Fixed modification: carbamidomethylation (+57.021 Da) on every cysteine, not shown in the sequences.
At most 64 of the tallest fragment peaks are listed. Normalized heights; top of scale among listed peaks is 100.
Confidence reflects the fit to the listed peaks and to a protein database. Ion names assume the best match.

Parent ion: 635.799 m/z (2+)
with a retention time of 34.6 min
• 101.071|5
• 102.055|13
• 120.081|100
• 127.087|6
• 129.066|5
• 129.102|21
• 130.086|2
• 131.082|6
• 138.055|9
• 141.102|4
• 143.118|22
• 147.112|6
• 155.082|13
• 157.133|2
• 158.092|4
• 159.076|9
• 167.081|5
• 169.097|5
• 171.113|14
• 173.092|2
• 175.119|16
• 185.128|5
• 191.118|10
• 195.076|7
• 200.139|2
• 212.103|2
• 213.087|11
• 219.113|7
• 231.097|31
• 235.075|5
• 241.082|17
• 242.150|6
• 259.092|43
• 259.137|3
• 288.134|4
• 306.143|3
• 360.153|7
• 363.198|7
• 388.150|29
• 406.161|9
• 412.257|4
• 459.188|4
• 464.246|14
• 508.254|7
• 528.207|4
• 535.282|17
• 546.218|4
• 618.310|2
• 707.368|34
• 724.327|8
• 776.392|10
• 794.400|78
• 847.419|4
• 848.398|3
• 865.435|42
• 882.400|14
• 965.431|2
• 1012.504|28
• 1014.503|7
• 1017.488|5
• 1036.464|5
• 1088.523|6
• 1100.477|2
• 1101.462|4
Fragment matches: 120.08 [imm F]; 794.40 [y8]; 259.09 [b2]; 865.44 [y9]; 707.37 [y7]; 231.10 [a2]; 388.15 [b3-H2O]; 1012.50 [y10]; 241.08 [b2-H2O]; 535.28 [y5]; 175.12 [y1]; 464.25 [y4]; 155.08 [int. AT-H2O]; 102.06 [a1]; 776.39 [y8-H2O]; 191.12 [int. FA-CO]; 159.08 [int. AS]; 406.16 [b3]; 219.11 [int. FA]; 363.20 [y3]; 131.08 [int. AS-CO]; 459.19 [b4-H2O]; 158.09 [y1-NH3]; 847.42 [y9-H2O]; 546.22 [b5-H2O]; 288.13 [int. FAS-H2O]; 306.14 [int. FAS]; 259.14 [y2-NH3]; 173.09 [int. AT]
Leading candidate: EEFASATATSTR, almost certain, 99%
Modified residues: none; Calculated mass: 1269.5837 Da; Bond coverage: 8 of 11; Taxon: Chlorella vulgaris; Measured neutral mass: 1269.583 Da; Residues the ladder does not order: A6-T7, S10-T11

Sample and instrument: Material from Chlorella vulgaris was analysed. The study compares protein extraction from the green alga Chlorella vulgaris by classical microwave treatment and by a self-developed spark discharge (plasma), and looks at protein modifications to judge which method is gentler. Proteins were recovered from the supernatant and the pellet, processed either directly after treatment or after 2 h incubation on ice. Pellets bead-homogenised in TRIS/NaCl/TCEP buffer with CHAPS rinse; acetone precipitation, TCEP reduction, iodoacetamide alkylation, trypsin digestion, C18 stage-tip desalting; nano-LC reversed-phase C18 245 min gradient on Q Exactive, DDA Top10 HCD, label-free. The enzyme used for digestion was trypsin. Fragment spectra were generated by HCD and measured on Q Exactive.